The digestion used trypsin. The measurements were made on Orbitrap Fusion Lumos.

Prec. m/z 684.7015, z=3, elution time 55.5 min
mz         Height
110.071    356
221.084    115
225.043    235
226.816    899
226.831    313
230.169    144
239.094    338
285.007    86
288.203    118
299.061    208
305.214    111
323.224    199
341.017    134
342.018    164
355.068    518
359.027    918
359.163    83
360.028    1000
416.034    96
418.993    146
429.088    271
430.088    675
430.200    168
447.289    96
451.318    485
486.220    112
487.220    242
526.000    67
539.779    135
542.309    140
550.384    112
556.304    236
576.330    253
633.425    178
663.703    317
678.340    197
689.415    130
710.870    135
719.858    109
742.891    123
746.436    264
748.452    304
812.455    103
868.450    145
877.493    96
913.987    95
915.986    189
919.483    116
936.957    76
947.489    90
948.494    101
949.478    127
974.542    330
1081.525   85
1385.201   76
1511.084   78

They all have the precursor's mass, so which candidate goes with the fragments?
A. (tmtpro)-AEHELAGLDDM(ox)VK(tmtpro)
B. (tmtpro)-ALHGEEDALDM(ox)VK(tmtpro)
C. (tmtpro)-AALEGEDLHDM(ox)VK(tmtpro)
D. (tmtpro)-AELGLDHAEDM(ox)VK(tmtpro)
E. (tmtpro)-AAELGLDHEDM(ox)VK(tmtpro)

E = (tmtpro)-AAELGLDHEDM(ox)VK(tmtpro).

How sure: 99%
Matched peaks: y1 +K(tmtpro) = 451.318, y2 +V = 550.384, y4 +DM(ox) = 812.455, y6²⁺ +HE = 539.779, b2 +(tmtpro)-AA = 447.289, b3 +E = 576.330, b4 +L = 689.415, b5 +G = 746.436, b7 +LD = 974.542, b8²⁺ +H = 556.304, b10²⁺ +ED = 678.340, y3-CH4SO = 633.425, y4-CH4SO = 748.452, y5-CH4SO = 877.493, Imm-H = 110.071, tag ion = 305.214